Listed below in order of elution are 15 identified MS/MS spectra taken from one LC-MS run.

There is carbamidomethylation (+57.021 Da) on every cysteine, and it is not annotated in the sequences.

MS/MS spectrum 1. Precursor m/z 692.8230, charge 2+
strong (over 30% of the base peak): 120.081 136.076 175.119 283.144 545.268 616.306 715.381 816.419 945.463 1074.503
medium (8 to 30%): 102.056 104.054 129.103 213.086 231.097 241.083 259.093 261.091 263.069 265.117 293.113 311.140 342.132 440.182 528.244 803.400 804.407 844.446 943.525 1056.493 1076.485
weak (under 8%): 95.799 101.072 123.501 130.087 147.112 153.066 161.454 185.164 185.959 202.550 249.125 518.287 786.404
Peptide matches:
- FYEETVAPGTDR - 0.99
Chemical formula: C61H89N15O22
Theoretical neutral mass: 1383.6307 Da
Error: +0.6 ppm
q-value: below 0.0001
Order not fixed by the main ion series: F1-Y2, T5-V6, P8-D11
Annotated peaks: y1 (175.119) | y5 (545.268) | y6 (616.306) | y8 (816.419) | y9 (945.463) | y10 (1074.503) | b2 (311.140) | b3 (440.182) | y5-17 (528.244) | y10-18 (1056.493) | a2 (283.144) | internal ET-18 (213.086) | internal ET (231.097) | internal EE-18 (241.083) | internal EE (259.093) | internal YE-28 (265.117) | internal YE (293.113) | imm. E (102.056) | imm. F (120.081) | imm. Y (136.076)

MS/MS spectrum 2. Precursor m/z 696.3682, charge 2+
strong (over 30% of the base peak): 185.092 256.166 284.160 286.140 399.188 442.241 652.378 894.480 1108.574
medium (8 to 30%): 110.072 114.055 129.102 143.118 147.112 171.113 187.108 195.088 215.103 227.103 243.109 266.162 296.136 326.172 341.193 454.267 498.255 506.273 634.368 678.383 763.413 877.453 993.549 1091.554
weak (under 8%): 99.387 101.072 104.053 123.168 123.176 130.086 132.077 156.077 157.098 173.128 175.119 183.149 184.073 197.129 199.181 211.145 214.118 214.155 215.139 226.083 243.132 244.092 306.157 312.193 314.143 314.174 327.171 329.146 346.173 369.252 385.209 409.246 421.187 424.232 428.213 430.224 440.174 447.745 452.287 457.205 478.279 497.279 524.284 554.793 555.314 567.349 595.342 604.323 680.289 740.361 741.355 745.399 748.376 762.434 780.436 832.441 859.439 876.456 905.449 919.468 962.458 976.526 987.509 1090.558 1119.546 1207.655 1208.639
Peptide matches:
- (ac)-AAVDVNQPITGHK - 0.99
Chemical formula: C60H98N18O20
Theoretical neutral mass: 1390.7205 Da
Error: +1.0 ppm
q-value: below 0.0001
Order not fixed by the main ion series: P8-I9
Annotated peaks: y1 (147.112) | y3 (341.193) | y4 (442.241) | y6 (652.378) | y7 (780.436) | y8 (894.480) | y8^2+ (447.745) | y9 (993.549) | y9^2+ (497.279) | y10^2+ (554.793) | y11 (1207.655) | y11^2+ (604.323) | b1 (114.055) | b2 (185.092) | b3 (284.160) | b4 (399.188) | b5 (498.255) | b7 (740.361) | b11 (1108.574) | y1-18 (129.102) | y1-17 (130.086) | y2-18 (266.162) | y4-18 (424.232) | y6-18 (634.368) | y7-18 (762.434) | y7-17 (763.413) | y8-17 (877.453) | y9-17 (976.526) | b11-18 (1090.558) | a2 (157.098) | a3 (256.166) | internal AV-28 (143.118) | internal AV (171.113) | internal PI-28 (183.149) | internal VD-28 (187.108) | internal GH (195.088) | internal IT-18 (197.129) | internal PI (211.145) | internal VN (214.118) | internal VD (215.103) | internal IT (215.139) | internal NQ (243.109) | internal AVD (286.140) | internal TGH (296.136) | internal PIT (312.193) | internal VDV (314.174) | internal DVN (329.146) | internal AVDV (385.209) | internal VDVN (428.213) | internal DVNQ (457.205) | internal PITGH (506.273) | imm. Q (101.072) | imm. H (110.072)

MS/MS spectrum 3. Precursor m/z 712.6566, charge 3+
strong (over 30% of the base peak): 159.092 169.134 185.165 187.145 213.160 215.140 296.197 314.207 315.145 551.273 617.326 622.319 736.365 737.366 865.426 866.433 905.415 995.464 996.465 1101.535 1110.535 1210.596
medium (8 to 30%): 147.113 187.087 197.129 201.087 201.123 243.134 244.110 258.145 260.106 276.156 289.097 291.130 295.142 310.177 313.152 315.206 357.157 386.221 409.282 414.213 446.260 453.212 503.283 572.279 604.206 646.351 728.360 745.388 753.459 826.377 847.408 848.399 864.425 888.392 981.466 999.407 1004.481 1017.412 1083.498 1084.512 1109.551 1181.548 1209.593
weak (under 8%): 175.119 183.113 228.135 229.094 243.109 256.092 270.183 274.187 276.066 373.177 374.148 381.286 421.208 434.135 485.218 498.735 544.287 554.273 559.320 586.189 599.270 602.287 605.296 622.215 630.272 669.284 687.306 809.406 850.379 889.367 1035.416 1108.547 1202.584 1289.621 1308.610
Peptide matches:
- AGWVGTDCSTPVCQNGGIEK - 0.99
Chemical formula: C88H138N26O32S2
Theoretical neutral mass: 2134.9412 Da
Error: +3.2 ppm
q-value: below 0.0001
Order not fixed by the main ion series: A1-W3, G5-T6, G17-I18
Annotated peaks: y1 (147.113) | y2 (276.156) | y4 (446.260) | y5 (503.283) | y6 (617.326) | y7 (745.388) | y8 (905.415) | y8^2+ (453.212) | y9 (1004.481) | y10 (1101.535) | y10^2+ (551.273) | y11 (1202.584) | y12 (1289.621) | b3 (315.145) | b4 (414.213) | b6 (572.279) | b7 (687.306) | b10 (1035.416) | y2-18 (258.145) | y7-17 (728.360) | y8-17 (888.392) | y10-17 (1084.512) | b6-18 (554.273) | b10-18 (1017.412) | a4 (386.221) | a6 (544.287) | internal GGI (228.135) | internal NGG (229.094) | internal PVC (357.157) | internal GTDC (434.135) | internal PVCQ (485.218) | imm. W (159.092)
Likely also present: IVTIMQNPSQYK (2+), giving b2 (213.160) | y2 (310.177) | b3 (314.207) | y5 (622.319) | y6 (736.365) | y7 (864.425) | y8 (995.464) | y9 (1108.547) | y10 (1209.593)

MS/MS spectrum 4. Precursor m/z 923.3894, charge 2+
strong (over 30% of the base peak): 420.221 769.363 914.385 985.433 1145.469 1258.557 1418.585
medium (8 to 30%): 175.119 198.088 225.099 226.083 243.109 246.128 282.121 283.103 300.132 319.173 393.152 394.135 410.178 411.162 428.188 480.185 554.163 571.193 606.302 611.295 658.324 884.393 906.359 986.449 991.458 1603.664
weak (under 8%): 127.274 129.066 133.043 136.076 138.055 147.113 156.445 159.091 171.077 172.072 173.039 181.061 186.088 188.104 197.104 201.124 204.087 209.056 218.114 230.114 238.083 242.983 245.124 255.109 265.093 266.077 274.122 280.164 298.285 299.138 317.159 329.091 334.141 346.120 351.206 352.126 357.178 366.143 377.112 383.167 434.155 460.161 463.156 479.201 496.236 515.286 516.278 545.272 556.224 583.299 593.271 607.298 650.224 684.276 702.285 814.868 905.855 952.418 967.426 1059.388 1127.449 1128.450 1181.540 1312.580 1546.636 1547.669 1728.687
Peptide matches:
- QNGQCICTDYWTGSR - 0.99
Chemical formula: C75H112N24O27S2
Theoretical neutral mass: 1844.7570 Da
Error: +3.9 ppm
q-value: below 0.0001
Order not fixed by the main ion series: Q1-N2, G13-S14
Annotated peaks: y1 (175.119) | y3 (319.173) | y4 (420.221) | y5 (606.302) | y6 (769.363) | y7 (884.393) | y8 (985.433) | y9 (1145.469) | y10 (1258.557) | y11 (1418.585) | y12 (1546.636) | y13 (1603.664) | b2 (243.109) | b3 (300.132) | b4 (428.188) | y2-17 (245.124) | y8-18 (967.426) | y9-18 (1127.449) | y9-17 (1128.450) | b2-18 (225.099) | b2-17 (226.083) | b3-18 (282.121) | b3-17 (283.103) | b4-18 (410.178) | b4-17 (411.162) | b5-17 (571.193) | b6-17 (684.276) | precursor-18^2+ (914.385) | internal NG (172.072) | internal GQ (186.088) | internal CI-28 (246.128) | internal CI (274.122) | internal GQC (346.120) | internal CTD (377.112) | internal CIC (434.155) | internal NGQC (460.161) | imm. C(cam) (133.043) | imm. Y (136.076) | imm. W (159.091)

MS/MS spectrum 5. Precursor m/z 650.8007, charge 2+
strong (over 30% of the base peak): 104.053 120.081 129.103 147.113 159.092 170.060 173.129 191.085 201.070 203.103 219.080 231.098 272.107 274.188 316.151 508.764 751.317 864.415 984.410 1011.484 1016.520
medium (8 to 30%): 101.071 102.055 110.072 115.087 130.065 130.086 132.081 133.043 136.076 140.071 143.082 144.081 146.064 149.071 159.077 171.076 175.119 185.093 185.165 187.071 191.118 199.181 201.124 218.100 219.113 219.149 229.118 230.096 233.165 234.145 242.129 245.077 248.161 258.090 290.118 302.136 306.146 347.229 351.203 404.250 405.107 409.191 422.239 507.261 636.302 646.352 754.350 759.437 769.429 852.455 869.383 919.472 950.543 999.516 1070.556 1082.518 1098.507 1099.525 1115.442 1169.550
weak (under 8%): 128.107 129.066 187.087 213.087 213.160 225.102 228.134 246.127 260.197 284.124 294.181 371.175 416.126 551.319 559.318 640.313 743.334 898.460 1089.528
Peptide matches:
- MSAFLDECLSK - 0.99
Chemical formula: C55H89N13O19S2
Theoretical neutral mass: 1299.5839 Da
Error: +2.3 ppm
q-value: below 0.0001
Order not fixed by the main ion series: L5-D6
Annotated peaks: y1 (147.113) | y2 (234.145) | y3 (347.229) | y4 (507.261) | y5 (636.302) | y7 (864.415) | y8 (1011.484) | y9 (1082.518) | y10 (1169.550) | b2 (219.080) | b3 (290.118) | y1-18 (129.103) | y1-17 (130.086) | b2-18 (201.070) | b3-18 (272.107) | a2 (191.085) | internal SAF (306.146) | internal DEC (405.107) | imm. E (102.055) | imm. M (104.053) | imm. F (120.081) | imm. C(cam) (133.043)
Likely also present: TEATEAFFGVTK (2+), giving b2 (231.098) | y2 (248.161) | b3 (302.136) | y4 (404.250) | y5 (551.319) | y7 (769.429) | y9 (999.516) | y10 (1070.556)

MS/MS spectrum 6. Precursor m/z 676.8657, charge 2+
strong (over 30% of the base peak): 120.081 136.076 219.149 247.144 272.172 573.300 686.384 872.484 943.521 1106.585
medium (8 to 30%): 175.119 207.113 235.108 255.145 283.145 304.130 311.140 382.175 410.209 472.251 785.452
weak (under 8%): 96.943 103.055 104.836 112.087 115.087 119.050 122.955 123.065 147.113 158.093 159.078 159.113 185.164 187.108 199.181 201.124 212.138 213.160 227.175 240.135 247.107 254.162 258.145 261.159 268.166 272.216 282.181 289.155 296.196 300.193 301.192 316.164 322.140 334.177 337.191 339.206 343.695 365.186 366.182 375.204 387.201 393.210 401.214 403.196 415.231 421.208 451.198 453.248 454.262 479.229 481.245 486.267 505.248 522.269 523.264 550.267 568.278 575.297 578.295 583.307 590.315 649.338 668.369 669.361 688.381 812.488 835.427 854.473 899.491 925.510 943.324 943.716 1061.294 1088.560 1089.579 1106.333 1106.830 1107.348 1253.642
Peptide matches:
- VFYASVLTAEPR - 0.99
Chemical formula: C63H97N15O18
Theoretical neutral mass: 1351.7136 Da
Error: +2.4 ppm
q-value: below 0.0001
Order not fixed by the main ion series: none
Annotated peaks: y1 (175.119) | y2 (272.172) | y3 (401.214) | y4 (472.251) | y5 (573.300) | y6 (686.384) | y6^2+ (343.695) | y7 (785.452) | y8 (872.484) | y9 (943.521) | y10 (1106.585) | y11 (1253.642) | b2 (247.144) | b3 (410.209) | b4 (481.245) | b5 (568.278) | y1-17 (158.093) | y2-18 (254.162) | y2-17 (255.145) | y6-18 (668.369) | y6-17 (669.361) | y8-18 (854.473) | y9-18 (925.510) | b5-18 (550.267) | b6-18 (649.338) | a2 (219.149) | a4 (453.248) | internal AS (159.078) | internal SV-28 (159.113) | internal VL-28 (185.164) | internal SV (187.108) | internal YA-28 (207.113) | internal VL (213.160) | internal YA (235.108) | internal ASV-18 (240.135) | internal ASV (258.145) | internal SVL-18 (282.181) | internal FY-28 (283.145) | internal SVL (300.193) | internal YAS-18 (304.130) | internal FY (311.140) | internal YAS (322.140) | internal FYA (382.175) | internal YASV (421.208) | imm. R-17 (112.087) | imm. F (120.081) | imm. Y (136.076)

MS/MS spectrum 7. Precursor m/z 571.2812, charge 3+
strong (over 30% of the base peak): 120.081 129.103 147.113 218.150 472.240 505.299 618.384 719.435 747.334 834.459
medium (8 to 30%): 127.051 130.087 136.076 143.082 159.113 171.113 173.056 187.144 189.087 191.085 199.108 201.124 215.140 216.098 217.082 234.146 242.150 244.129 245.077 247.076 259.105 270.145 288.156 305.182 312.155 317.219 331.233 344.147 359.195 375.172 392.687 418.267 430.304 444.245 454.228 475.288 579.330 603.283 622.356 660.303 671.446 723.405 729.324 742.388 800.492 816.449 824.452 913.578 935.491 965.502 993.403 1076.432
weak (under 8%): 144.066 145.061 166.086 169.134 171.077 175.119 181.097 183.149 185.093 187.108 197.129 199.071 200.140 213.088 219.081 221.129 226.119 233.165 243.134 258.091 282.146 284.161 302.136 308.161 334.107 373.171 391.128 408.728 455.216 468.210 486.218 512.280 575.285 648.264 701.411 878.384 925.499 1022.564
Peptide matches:
- KDEVMGSMDTLSSLAK - 0.99
Chemical formula: C70H122N18O27S2
Theoretical neutral mass: 1710.8168 Da
Error: +2.9 ppm
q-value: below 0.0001
Order not fixed by the main ion series: K1-D2
Annotated peaks: y1 (147.113) | y2 (218.150) | y3 (331.233) | y4 (418.267) | y5 (505.299) | y6 (618.384) | y7 (719.435) | y8 (834.459) | y9 (965.502) | b2 (244.129) | b3 (373.171) | b4 (472.240) | b5 (603.283) | b6 (660.303) | b7 (747.334) | b8 (878.384) | b9 (993.403) | y1-18 (129.103) | y1-17 (130.087) | y2-18 (200.140) | y2-17 (201.124) | y8-18 (816.449) | y8-18^2+ (408.728) | b2-18 (226.119) | b4-18 (454.228) | b4-17 (455.216) | b7-18 (729.324) | b10-18 (1076.432) | a4 (444.245) | a5 (575.285) | internal GS-18 (127.051) | internal GS (145.061) | internal TL-28 (187.144) | internal DT-28 (189.087) | internal SM-28 (191.085) | internal TL-18 (197.129) | internal DT-18 (199.071) | internal TL (215.140) | internal DT (217.082) | internal SM (219.081) | internal DE (245.077) | internal MD (247.076) | internal LSS-18 (270.145) | internal LSS (288.156) | internal SMD (334.107) | internal DEV (344.147) | internal SSLA (359.195) | internal VMGS (375.172) | internal GSMD (391.128)

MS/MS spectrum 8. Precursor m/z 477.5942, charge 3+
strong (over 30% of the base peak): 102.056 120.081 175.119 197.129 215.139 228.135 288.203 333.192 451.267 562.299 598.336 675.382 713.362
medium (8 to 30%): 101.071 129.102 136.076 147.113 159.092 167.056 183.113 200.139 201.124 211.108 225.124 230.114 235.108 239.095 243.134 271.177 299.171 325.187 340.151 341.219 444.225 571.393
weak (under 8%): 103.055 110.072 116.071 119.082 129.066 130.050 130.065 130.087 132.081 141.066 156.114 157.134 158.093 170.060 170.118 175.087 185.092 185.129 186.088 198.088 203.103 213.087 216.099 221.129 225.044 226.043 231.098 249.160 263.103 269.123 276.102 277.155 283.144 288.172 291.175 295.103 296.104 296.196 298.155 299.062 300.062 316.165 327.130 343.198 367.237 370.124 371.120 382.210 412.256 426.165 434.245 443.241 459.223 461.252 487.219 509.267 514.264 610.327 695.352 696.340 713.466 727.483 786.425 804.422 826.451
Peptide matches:
- LNLANTEITQWK - 0.99
Chemical formula: C64H103N17O20
Theoretical neutral mass: 1429.7565 Da
Error: +3.0 ppm
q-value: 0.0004
Order not fixed by the main ion series: L1-N2, N5-T6
Annotated peaks: y1 (147.113) | y2 (333.192) | y3 (461.252) | y4 (562.299) | y5 (675.382) | y6 (804.422) | b2 (228.135) | b3 (341.219) | b4 (412.256) | y1-18 (129.102) | y1-17 (130.087) | y2-17 (316.165) | y3-18 (443.241) | y3-17 (444.225) | b2-17 (211.108) | b5-17 (509.267) | a2 (200.139) | imm. Q (101.071) | imm. E (102.056) | imm. W (159.092)
Likely also present: ELDFYLR (2+), giving y1 (175.119) | b2 (243.134) | y2 (288.203) | y3 (451.267) | y4 (598.336) | y5 (713.362) | y6 (826.451)

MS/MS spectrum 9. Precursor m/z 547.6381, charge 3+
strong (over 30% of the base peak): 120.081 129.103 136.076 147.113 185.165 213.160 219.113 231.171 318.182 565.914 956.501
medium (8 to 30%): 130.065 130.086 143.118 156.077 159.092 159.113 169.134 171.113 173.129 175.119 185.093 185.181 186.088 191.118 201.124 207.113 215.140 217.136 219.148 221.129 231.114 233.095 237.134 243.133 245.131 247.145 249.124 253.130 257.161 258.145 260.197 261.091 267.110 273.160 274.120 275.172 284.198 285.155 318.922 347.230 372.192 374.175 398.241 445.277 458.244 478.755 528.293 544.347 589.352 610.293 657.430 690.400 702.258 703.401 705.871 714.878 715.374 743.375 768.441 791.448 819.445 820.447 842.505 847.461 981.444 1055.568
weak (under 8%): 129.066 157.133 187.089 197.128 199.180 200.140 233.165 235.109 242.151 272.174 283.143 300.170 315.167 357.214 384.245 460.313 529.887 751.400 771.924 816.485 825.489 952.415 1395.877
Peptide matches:
- VLEMIVHETELSIK - 0.99
Chemical formula: C73H125N17O23S
Theoretical neutral mass: 1639.8855 Da
Error: +4.2 ppm
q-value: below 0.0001
Order not fixed by the main ion series: V1-L2, E3-I5
Annotated peaks: y1 (147.113) | y2 (260.197) | y3 (347.230) | y4 (460.313) | y5 (589.352) | y6 (690.400) | y7 (819.445) | y8 (956.501) | y8^2+ (478.755) | y9 (1055.568) | y9^2+ (528.293) | y12^2+ (714.878) | b2 (213.160) | y1-18 (129.103) | y1-17 (130.086) | y12-18^2+ (705.871) | a2 (185.165) | internal LEM (374.175) | y12^2+ 13C (715.374) | y7 13C (820.447)

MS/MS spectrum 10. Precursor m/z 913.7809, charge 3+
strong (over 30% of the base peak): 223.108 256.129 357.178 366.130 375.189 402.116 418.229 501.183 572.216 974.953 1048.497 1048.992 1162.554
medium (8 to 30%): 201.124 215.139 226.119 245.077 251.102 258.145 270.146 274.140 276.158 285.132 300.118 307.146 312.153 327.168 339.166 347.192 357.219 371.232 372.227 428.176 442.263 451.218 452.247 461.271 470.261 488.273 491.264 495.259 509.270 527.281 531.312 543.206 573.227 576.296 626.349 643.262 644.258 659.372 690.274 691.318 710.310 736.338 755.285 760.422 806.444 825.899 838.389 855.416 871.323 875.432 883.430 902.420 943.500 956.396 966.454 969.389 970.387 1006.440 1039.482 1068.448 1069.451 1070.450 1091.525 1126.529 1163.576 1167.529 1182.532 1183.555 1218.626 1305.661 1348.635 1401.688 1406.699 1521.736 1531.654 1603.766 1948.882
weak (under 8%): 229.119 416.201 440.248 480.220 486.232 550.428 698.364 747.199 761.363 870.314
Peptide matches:
- SSVTIGVFPSDQDTSFQHFQIAAEK - 0.99
Chemical formula: C122H183N31O41
Theoretical neutral mass: 2738.3188 Da
Error: +0.8 ppm
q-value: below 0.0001
Order not fixed by the main ion series: S1-V3, G6-V7, P9-Q12, F16-Q17, E24-K25
Annotated peaks: y2 (276.158) | y3 (347.192) | y4 (418.229) | y5 (531.312) | y6 (659.372) | y7 (806.444) | y8 (943.500) | y10 (1218.626) | y11 (1305.661) | y12 (1406.699) | y13^2+ (761.363) | y17 (1948.882) | y17^2+ (974.953) | y18^2+ (1048.497) | y20^2+ (1126.529) | b3 (274.140) | b4 (375.189) | b5 (488.273) | b15 (1521.736) | y2-18 (258.145) | y17-17^2+ (966.454) | y18-18^2+ (1039.482) | b3-18 (256.129) | b4-18 (357.178) | b5-18 (470.261) | b6-18 (527.281) | b7-18 (626.349) | internal PSD (300.118) | internal VTIG (371.232) | internal PSDQ (428.176) | internal PSDQD (543.206) | y18^2+ 13C (1048.992)

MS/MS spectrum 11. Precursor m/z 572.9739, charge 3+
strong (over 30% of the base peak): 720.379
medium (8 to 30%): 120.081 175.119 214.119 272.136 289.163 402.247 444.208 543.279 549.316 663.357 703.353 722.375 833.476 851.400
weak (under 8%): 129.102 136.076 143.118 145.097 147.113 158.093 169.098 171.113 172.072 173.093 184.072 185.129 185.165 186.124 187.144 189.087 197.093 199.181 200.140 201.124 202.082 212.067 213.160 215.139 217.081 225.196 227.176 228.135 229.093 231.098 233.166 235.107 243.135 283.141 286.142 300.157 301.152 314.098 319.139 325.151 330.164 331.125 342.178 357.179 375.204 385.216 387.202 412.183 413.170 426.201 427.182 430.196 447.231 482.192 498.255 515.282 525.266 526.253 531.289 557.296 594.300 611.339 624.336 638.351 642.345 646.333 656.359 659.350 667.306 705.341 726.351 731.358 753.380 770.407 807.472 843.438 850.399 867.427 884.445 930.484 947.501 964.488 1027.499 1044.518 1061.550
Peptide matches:
- VNSELLNNLGNFINR - 0.99
Chemical formula: C74H121N23O24
Theoretical neutral mass: 1715.8955 Da
Error: +2.6 ppm
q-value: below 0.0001
Order not fixed by the main ion series: V1-N2
Annotated peaks: y1 (175.119) | y2 (289.163) | y3 (402.247) | y4 (549.316) | y5 (663.357) | y6 (720.379) | y8 (947.501) | y9 (1061.550) | b2 (214.119) | b3 (301.152) | b4 (430.196) | b5 (543.279) | b6 (656.359) | b7 (770.407) | b8 (884.445) | y1-17 (158.093) | y2-17 (272.136) | y3-17 (385.216) | y5-17 (646.333) | y6-17 (703.353) | y8-17 (930.484) | y9-17 (1044.518) | b2-17 (197.093) | b3-18 (283.141) | b4-18 (412.183) | b4-17 (413.170) | b5-18 (525.266) | b5-17 (526.253) | b6-18 (638.351) | b7-17 (753.380) | b8-17 (867.427) | a2 (186.124) | a5 (515.282) | internal LG-28 (143.118) | internal LG (171.113) | internal GN (172.072) | internal NS-18 (184.072) | internal SE-28 (189.087) | internal LL-28 (199.181) | internal LN-28 (200.140) | internal NS (202.082) | internal EL-28 (215.139) | internal SE (217.081) | internal LL (227.176) | internal LN (228.135) | internal NN (229.093) | internal EL (243.135) | internal GNF (319.139) | internal SEL (330.164) | internal NSE (331.125) | internal LNN (342.178) | internal NFI (375.204) | internal NSEL (444.208) | imm. F (120.081)

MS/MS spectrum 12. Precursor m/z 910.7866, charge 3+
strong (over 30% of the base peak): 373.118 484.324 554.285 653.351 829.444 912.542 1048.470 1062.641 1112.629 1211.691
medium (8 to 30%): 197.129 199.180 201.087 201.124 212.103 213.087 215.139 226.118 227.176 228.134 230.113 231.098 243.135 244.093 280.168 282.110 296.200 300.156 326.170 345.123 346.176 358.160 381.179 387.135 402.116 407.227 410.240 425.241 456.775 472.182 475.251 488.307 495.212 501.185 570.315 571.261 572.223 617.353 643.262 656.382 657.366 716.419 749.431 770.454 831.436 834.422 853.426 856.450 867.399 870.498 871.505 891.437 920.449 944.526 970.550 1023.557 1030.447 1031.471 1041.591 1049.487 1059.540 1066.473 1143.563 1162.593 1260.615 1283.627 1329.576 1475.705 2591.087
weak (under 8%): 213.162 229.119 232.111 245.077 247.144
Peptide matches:
- ILTTGESWCPDCVVAEPVVEEVIK - 0.90
Chemical formula: C120H192N28O40S2
Theoretical neutral mass: 2729.3292 Da
Error: +3.2 ppm
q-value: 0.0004
Order not fixed by the main ion series: T3-C9, P10-V13, P17-V18, E21-K24
Annotated peaks: y4 (488.307) | y5 (617.353) | y6 (716.419) | y8 (912.542) | y8^2+ (456.775) | y9 (1041.591) | y10 (1112.629) | y11 (1211.691) | b2 (227.176) | b9 (1048.470) | a2 (199.180) | internal PVV (296.200) | internal VAE (300.156) | internal EPV (326.170) | internal VEE (358.160) | internal CPD (373.118) | internal EPVV (425.241) | internal PVVEE (554.285) | internal PVVEEV (653.351)

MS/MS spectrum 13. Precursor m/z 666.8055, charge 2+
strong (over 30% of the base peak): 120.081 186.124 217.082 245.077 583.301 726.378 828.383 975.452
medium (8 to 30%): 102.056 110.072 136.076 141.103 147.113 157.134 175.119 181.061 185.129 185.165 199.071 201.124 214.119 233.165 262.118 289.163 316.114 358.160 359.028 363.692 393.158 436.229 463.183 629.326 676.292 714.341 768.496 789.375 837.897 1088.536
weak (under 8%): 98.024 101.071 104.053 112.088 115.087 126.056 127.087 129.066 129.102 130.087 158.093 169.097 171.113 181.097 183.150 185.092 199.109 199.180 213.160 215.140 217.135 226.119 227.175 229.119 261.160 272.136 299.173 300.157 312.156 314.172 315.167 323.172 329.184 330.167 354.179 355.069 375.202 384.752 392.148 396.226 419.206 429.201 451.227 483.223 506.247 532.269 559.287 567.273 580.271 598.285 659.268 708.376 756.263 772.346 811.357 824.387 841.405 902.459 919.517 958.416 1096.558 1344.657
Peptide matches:
- DEIFNMFFGGR - 0.99
Chemical formula: C61H85N15O17S
Theoretical neutral mass: 1331.5969 Da
Error: -0.3 ppm
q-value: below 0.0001
Order not fixed by the main ion series: D1-E2
Annotated peaks: y1 (175.119) | y3 (289.163) | y4 (436.229) | y5 (583.301) | y6 (714.341) | y7 (828.383) | y8 (975.452) | y9 (1088.536) | b2 (245.077) | b3 (358.160) | y1-17 (158.093) | y3-17 (272.136) | y4-17 (419.206) | y7-17 (811.357) | a2 (217.082) | a3 (330.167) | internal IF-28 (233.165) | internal IF (261.160) | internal FN (262.118) | internal IFN (375.202) | internal FNM (393.158) | internal IFNM (506.247) | imm. E (102.056) | imm. M (104.053) | imm. R-17 (112.088) | imm. F (120.081)
Likely also present: NVFDEAILAALDPPQQEK (3+), giving y1 (147.113) | b2 (214.119) | y4 (532.269) | y5 (629.326) | b6 (676.292) | y6 (726.378) | b7 (789.375) | y7 (841.405) | b8 (902.459) | y10 (1096.558)

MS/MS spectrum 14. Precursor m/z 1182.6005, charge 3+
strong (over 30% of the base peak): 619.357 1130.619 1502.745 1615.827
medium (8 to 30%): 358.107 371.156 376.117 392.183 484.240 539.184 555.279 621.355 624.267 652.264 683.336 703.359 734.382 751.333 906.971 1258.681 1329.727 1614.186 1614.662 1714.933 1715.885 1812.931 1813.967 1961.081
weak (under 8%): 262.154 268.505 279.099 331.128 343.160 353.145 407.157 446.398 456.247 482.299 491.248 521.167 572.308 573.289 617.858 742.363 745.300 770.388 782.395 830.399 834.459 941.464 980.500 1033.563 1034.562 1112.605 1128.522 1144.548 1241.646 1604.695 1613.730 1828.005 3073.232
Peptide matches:
- TNSEETTPIAVTWGVFPGSEIAQPTVVDPLSFR - 0.90
Chemical formula: C160H245N39O52
Theoretical neutral mass: 3544.7726 Da
Error: +2.0 ppm
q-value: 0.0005
Order not fixed by the main ion series: T1-V15, G18-I21, T25-V27, P29-R33
Annotated peaks: y5 (619.357) | y6 (734.382) | y9 (1033.563) | y10 (1130.619) | y11 (1258.681) | y12 (1329.727) | y16 (1715.885) | y17 (1812.931) | y17^2+ (906.971) | y18^2+ (980.500) | y10-18 (1112.605) | y11-17 (1241.646) | b7-18 (745.300) | internal PGSE (371.156) | internal PIAVT (482.299) | internal PGSEI (484.240) | internal PGSEIA (555.279) | y9 13C (1034.562)
Likely also present: EMDYIVLPIDMETIDNVVEK (2+), giving b3 (376.117) | b5 (652.264) | y6 (703.359) | b6 (751.333) | y13 (1502.745) | y14 (1615.827)

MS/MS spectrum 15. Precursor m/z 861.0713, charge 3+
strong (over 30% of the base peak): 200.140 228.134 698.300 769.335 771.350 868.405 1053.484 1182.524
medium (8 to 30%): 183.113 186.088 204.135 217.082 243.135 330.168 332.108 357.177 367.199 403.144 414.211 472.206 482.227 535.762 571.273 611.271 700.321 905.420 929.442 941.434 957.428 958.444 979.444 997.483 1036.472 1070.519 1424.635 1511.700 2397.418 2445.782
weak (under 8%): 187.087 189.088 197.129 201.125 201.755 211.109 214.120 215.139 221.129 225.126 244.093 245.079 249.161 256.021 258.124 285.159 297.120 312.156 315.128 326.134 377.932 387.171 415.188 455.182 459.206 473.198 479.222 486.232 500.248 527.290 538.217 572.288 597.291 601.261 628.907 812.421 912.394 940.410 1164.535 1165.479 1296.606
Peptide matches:
- NIEDVEAWLSELEGQVASEDYGK - 0.99
Chemical formula: C112H169N27O43
Theoretical neutral mass: 2580.1868 Da
Error: +2.1 ppm
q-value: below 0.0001
Order not fixed by the main ion series: N1-I2, E11-L12, G14-Q15, G22-K23
Annotated peaks: y2 (204.135) | y3 (367.199) | y4 (482.227) | y5 (611.271) | y6 (698.300) | y7 (769.335) | y8 (868.405) | y10 (1053.484) | y11 (1182.524) | y13 (1424.635) | y14 (1511.700) | y17^2+ (941.434) | b2 (228.134) | b3 (357.177) | b4 (472.206) | b5 (571.273) | b6 (700.321) | b7 (771.350) | b8 (957.428) | b9 (1070.519) | y9-17 (979.444) | y10-17 (1036.472) | y11-18 (1164.535) | y11-17 (1165.479) | b2-17 (211.109) | b4-17 (455.182) | b8-17 (940.410) | a2 (200.140) | a8 (929.442) | internal LS-18 (183.113) | internal GQ (186.088) | internal SE-28 (189.088) | internal LS (201.125) | internal IE-28 (215.139) | internal SE (217.082) | internal IE-18 (225.126) | internal IE (243.135) | internal ED (245.079) | internal AW (258.124) | internal EGQ-18 (297.120) | internal LSE-18 (312.156) | internal EGQ (315.128) | internal LSE (330.168) | internal SED (332.108) | internal ASED (403.144) | internal SELE (459.206) | internal VEAW (486.232) | internal EAWL (500.248)

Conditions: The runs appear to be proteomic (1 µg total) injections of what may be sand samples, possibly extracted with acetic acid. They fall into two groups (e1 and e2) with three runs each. The protease used was trypsin. For these spectra the fragmentation method was HCD.